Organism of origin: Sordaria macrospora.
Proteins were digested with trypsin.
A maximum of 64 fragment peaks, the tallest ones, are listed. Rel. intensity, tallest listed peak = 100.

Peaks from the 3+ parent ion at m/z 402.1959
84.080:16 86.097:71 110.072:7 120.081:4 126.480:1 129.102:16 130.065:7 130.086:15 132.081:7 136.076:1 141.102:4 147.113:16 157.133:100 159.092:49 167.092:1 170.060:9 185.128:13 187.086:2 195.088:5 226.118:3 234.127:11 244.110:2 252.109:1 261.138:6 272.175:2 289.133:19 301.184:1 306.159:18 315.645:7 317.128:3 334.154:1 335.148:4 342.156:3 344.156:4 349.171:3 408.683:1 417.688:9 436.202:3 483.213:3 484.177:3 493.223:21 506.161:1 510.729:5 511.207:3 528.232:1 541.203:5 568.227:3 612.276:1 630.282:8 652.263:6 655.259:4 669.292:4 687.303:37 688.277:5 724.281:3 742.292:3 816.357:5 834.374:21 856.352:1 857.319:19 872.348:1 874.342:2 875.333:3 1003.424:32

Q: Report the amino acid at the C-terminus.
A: Lysine, symbol K.

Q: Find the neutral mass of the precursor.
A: The m/z less the proton mass (1.00728), all multiplied by 3, is 1203.566 Da.

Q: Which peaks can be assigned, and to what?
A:
y1 147.113
y3 349.171
y4 436.202
y5 493.223
y6 630.282
y6^2+ 315.645
y7 687.303
y7^2+ 344.156
y8 834.374
y8^2+ 417.688
y9^2+ 510.729
b2 185.128
y1-H2O 129.102
y1-NH3 130.086
y6-H2O 612.276
y7-H2O 669.292
y7-H2O^2+ 335.148
y8-H2O 816.357
y8-H2O^2+ 408.683
y9-NH3 1003.424
a2 157.133
internal-GH-CO 167.092
internal-GH 195.088
internal-GHG 252.109
internal-WF-CO 306.159
internal-WF 334.154
internal-FGH 342.156
internal-WFGH 528.232
imm K-NH3 84.080
imm L/I 86.097
imm H 110.072
imm F 120.081
imm W 159.092

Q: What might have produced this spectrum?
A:
1. AIWFGHGSSDK: 99%

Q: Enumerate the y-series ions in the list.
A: y1, y3, y4, y5, y6, y7, y8 and y9.

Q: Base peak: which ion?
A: m/z 157.133 is identified as a2, representing the first 2 residues (AI), charge 1+, minus CO.

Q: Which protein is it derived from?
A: Serine aminopeptidase S33 domain-containing protein (SMACR_06635, A0A8S8ZP31), residues 235 to 245.

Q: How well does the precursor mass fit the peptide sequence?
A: -1.2 ppm, based on a calculated m/z of 402.1964.